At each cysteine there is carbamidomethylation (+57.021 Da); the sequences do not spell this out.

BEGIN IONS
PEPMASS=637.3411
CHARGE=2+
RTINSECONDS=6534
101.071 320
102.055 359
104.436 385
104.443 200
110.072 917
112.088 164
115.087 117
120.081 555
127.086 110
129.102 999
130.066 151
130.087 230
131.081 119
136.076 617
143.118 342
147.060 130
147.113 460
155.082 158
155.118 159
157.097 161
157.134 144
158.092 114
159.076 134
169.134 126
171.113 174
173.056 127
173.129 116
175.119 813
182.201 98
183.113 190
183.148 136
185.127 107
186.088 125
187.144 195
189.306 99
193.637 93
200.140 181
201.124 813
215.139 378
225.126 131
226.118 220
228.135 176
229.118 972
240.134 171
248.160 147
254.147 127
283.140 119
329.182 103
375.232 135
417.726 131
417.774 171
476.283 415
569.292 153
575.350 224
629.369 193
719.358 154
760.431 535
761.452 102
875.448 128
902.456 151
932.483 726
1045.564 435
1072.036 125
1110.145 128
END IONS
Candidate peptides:
  VELGDGQVTVTR (very strong)
Molecular formula: C53H92N16O20
Calculated mass: 1272.6674 Da
Mass error: +0.2 ppm
Intensity explained: 36%
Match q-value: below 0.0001
Precursor neutral mass: 1272.668 Da
Peak labels: Q immonium at 101.07, E immonium at 102.06, R-NH3 immonium at 112.09, y1-NH3 at 158.09, y1 at 175.12, a2 at 201.12, b2 at 229.12, int(QVT) at 329.18, y3 at 375.23, y4 at 476.28, y5 at 575.35, y7 at 760.43, y9 at 932.48, y10 at 1045.56

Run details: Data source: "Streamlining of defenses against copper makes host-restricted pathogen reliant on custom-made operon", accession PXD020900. Origin (species): Bordetella bronchiseptica. Conditions of this sample: material: cells; medium: Stainer-Scholte medium. Protein cleavage by trypsin. Instrument | Q Exactive.